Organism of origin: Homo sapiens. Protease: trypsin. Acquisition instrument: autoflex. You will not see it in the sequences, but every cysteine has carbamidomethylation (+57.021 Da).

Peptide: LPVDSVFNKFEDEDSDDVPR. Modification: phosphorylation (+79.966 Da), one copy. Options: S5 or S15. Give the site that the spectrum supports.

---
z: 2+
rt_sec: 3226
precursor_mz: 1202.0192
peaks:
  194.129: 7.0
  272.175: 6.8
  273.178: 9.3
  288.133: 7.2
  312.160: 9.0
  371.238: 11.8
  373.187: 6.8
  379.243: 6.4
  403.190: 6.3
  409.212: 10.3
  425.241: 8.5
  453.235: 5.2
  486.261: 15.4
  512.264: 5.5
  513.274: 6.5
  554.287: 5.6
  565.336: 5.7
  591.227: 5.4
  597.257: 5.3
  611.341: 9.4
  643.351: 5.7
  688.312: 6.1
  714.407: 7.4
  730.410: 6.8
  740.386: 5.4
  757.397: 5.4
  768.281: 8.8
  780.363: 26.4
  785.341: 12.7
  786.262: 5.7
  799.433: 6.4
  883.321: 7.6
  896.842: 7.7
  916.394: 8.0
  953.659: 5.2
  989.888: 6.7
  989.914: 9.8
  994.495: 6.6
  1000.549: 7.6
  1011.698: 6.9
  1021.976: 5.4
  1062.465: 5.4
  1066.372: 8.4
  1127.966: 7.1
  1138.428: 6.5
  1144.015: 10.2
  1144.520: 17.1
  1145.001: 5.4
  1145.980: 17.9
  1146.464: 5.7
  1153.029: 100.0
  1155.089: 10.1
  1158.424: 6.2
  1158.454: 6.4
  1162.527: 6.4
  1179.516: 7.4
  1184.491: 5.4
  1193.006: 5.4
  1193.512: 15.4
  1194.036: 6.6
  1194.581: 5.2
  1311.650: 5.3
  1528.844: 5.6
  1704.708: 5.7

What is seen for b(6) at 611.341, y(6) at 768.281 and y(14)²⁺ at 896.842 fits S15 and does not fit S5. The position is S15, as in LPVDSVFNKFEDEDS(+79.97)DDVPR.

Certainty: almost certain
Fragment assignments: 272.18 = y(2), 371.24 = y(3), 425.24 = b(4), 486.26 = y(4), 512.26 = b(5), 611.34 = b(6), 740.39 = b(7)-H2O, 768.28 = y(6), 785.34 = y(7)-H3PO4, 883.32 = y(7), 896.84 = y(14)²⁺, 989.91 = y(16)²⁺, 1000.55 = b(9), 1153.03 = parent-H3PO4²⁺, 1158.45 = y(10)-H3PO4, 1193.01 = parent-H2O²⁺, 1193.51 = parent-NH3²⁺